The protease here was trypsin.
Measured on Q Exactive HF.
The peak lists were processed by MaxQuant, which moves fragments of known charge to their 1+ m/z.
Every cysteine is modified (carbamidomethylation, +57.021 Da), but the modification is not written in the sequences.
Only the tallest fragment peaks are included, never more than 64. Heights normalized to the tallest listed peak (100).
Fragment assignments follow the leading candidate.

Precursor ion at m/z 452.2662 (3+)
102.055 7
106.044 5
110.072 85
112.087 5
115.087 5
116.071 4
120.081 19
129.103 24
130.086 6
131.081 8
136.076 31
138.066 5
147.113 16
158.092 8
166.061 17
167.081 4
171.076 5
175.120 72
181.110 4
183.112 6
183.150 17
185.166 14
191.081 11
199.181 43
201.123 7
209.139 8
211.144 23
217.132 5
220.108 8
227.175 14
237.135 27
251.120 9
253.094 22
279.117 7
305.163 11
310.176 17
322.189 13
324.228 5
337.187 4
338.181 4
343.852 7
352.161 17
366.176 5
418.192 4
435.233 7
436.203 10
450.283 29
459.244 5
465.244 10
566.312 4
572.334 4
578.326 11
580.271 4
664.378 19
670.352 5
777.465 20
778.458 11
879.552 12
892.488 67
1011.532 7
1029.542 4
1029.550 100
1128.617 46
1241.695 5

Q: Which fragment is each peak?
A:
175.120 → y1
322.189 → y2
450.283 → y3
664.378 → y5
777.465 → y6
892.488 → y7
1029.550 → y8
343.852 → y8 3+
1128.617 → y9
1241.695 → y10
227.175 → b2
578.326 → b5
158.092 → y1-NH3
305.163 → y2-NH3
217.132 → y3-NH3 2+
1011.532 → y8-H2O
199.181 → a2
209.139 → internal VH-CO
237.135 → internal VH
253.094 → internal HD
352.161 → internal VHD
366.176 → internal HDL
465.244 → internal LVHD
110.072 → immonium H
112.087 → immonium R-NH3
120.081 → immonium F

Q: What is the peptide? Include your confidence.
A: LLVHDLVDKFR (high)